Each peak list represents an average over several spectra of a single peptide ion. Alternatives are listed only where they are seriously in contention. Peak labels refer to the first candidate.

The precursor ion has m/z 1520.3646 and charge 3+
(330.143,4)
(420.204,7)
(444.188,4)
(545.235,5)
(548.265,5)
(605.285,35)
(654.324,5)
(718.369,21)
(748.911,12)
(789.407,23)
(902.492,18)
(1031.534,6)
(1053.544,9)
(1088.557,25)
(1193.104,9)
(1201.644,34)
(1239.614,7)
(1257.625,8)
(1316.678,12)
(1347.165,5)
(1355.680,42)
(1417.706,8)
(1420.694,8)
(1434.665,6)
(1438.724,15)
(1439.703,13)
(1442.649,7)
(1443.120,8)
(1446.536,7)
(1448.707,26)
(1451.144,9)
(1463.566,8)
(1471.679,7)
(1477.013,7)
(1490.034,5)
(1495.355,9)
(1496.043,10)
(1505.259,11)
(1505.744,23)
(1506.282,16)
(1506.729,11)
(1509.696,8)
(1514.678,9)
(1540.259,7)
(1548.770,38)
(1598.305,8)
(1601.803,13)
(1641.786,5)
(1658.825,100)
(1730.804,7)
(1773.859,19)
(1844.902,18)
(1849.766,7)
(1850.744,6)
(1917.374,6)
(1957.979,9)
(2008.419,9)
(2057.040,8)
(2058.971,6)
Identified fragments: 420.204 -> y3 +NMR, 548.265 -> y4 +Q, 605.285 -> y5 +G, 718.369 -> y6 +L, 789.407 -> y7 +A, 902.492 -> y8 +L, 1031.534 -> y9 +E, 1088.557 -> y10 +G, 1201.644 -> y11 +L, 1316.678 -> y12 +D, 1417.706 -> y13 +T, 1601.803 -> y15 +PS, 1658.825 -> y16 +G, 1773.859 -> y17 +D, 1844.902 -> y18 +A, 1957.979 -> y19 +L, 2057.040 -> y20 +V, 1193.104 -> y23^2 +RGD, 1257.625 -> y24^2 +E, 1355.680 -> y26^2 +PV, 1448.707 -> y28^2 +GE, 1505.259 -> y29^2 +L, 1548.770 -> y30^2 +S, 1598.305 -> y31^2 +V, 1463.566 -> b12, 1849.766 -> b16, 1451.144 -> b26^2, 1641.786 -> y16-NH3, 1347.165 -> y26-NH3^2, 1439.703 -> y28-H2O^2, 1540.259 -> y30-NH3^2, 1446.536 -> b12-NH3, 1514.678 -> precursor-NH3^3, 444.188 -> PC[+57.0215]VS internal, 654.324 -> PVERGD internal, 1505.744 -> y29^2+i, 1850.744 -> b16+i
Proposed peptide: N[+0.9840]QN[+0.9840]TC[+57.0215]IN[+0.9840]QMPC[+57.0215]VSLGEPVERGDVLADGPSTDLGELALGQNMR, probability 0.95
Modifications: deamidation on N1, deamidation on N3, carbamidomethylation on C5, deamidation on N7 and carbamidomethylation on C11; Calculated mass: 4558.0720 Da; Bond coverage: 24 of 41; Order taken from the database: N1-C11, G15-E16, P17-V18, R20-D22, P28-S29, N40-R42

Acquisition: organism=Escherichia coli. Fragmented by HCD.